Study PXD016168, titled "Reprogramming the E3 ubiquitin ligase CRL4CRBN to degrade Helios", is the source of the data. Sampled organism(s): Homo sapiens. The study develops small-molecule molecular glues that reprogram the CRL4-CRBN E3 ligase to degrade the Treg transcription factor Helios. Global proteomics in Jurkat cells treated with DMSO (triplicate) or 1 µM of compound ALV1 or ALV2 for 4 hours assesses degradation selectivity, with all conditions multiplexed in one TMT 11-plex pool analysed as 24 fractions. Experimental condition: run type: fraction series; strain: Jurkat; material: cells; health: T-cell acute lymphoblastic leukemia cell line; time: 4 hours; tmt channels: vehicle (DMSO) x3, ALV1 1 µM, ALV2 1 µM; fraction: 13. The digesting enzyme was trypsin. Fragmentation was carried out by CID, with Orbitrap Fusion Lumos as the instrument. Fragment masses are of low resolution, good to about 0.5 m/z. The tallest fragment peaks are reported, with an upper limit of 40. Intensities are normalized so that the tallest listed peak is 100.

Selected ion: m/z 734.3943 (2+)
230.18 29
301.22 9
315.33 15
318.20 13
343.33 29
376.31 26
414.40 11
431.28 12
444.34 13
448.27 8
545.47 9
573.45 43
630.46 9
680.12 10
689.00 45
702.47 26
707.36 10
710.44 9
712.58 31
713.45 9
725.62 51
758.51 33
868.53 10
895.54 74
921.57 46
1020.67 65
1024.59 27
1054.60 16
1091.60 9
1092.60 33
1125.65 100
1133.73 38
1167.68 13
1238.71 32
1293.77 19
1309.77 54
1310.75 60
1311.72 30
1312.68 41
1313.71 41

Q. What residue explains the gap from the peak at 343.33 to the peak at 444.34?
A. Measured gap 101.01 versus residue mass 101.05: a match to threonine (T).

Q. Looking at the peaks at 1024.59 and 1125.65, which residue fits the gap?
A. gap=101.06; residue=threonine (T); residue mass=101.05

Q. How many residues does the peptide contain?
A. A total of 10 residues.

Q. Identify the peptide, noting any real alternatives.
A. (tmt)-LTEGQYVLC(cam)R (prob. 0.99)

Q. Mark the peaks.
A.
* 710.44 = y5
* 895.54 = y7
* 1024.59 = y8
* 1125.65 = y9
* 343.33 = b1
* 444.34 = b2
* 573.45 = b3
* 630.46 = b4
* 758.51 = b5
* 921.57 = b6
* 1020.67 = b7
* 1133.73 = b8
* 1293.77 = b9
* 318.20 = y2-NH3
* 431.28 = y3-NH3
* 315.33 = a1
* 545.47 = a3
* 448.27 = y3 or y7++
* 725.62 = precursor-H2O++

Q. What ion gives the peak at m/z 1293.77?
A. At m/z 1293.77 the ion is b9, which denotes the first 9 residues (LTEGQYVLC), charge 1+.

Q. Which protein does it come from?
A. PHD finger protein 19 (PHF19, Q5T6S3), residues 40 to 49.

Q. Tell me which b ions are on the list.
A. b1, b2, b3, b4, b5, b6, b7, b8 and b9.